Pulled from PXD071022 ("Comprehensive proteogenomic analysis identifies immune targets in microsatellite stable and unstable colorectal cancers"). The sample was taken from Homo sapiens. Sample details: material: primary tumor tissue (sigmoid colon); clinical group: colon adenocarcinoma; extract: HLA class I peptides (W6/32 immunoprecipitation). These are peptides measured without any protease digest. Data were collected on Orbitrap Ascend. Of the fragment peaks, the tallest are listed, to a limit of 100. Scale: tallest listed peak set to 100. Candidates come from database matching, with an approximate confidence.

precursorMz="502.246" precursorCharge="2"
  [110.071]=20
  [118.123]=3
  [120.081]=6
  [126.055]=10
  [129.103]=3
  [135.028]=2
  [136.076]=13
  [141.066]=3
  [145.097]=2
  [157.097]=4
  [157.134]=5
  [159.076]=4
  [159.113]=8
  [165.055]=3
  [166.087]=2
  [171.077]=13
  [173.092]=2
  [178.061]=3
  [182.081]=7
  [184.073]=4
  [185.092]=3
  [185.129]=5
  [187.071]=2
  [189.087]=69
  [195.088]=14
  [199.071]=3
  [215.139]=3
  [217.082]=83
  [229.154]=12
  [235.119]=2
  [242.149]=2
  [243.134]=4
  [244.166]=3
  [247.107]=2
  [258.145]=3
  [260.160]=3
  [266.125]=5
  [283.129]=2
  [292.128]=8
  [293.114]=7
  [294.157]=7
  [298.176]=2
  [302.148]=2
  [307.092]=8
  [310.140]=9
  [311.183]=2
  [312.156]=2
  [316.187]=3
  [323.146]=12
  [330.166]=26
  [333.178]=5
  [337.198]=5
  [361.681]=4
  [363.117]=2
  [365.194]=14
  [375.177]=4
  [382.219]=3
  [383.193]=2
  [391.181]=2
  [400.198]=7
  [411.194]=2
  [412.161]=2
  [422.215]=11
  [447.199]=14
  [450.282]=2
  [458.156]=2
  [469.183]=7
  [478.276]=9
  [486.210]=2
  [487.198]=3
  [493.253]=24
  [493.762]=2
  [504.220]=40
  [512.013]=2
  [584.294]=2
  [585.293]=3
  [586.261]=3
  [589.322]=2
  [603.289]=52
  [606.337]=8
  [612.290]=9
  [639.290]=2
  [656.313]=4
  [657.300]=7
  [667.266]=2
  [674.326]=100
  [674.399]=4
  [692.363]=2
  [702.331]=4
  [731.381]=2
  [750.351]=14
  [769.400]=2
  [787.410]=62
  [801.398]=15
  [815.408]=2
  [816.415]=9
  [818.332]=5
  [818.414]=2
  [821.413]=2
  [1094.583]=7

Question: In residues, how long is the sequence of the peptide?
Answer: The peptide is 9 residues long.

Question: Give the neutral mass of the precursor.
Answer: Applying (m/z − 1.00728) × 2 yields 1002.477 Da.

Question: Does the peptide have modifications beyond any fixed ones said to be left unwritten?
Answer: No.

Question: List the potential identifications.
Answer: SEIAVGHQY (prob. 99%)

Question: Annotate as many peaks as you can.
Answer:
y1 182.081
y2 310.140
y3 447.199
y4 504.220
y5 603.289
y5^2 302.148
y6 674.326
y7 787.410
b2 217.082
b3 330.166
y2-H2O 292.128
y2-NH3 293.114
y4-H2O 486.210
y4-NH3 487.198
y5-NH3 586.261
y6-NH3 657.300
b2-H2O 199.071
b3-H2O 312.156
b4-H2O 383.193
a2 189.087
int(VG-CO) 129.103
int(VG) 157.097
int(IA-CO) 157.134
int(IA) 185.129
int(GH) 195.088
int(EI-CO) 215.139
int(EI) 243.134
int(HQ) 266.125
int(VGH) 294.157
int(GHQ) 323.146
int(AVGH) 365.194
int(VGHQ) 422.215
immonium H 110.071
immonium Y 136.076

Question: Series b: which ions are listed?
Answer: b2 and b3.

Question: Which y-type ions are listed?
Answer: y1, y2, y3, y4, y5, y6 and y7.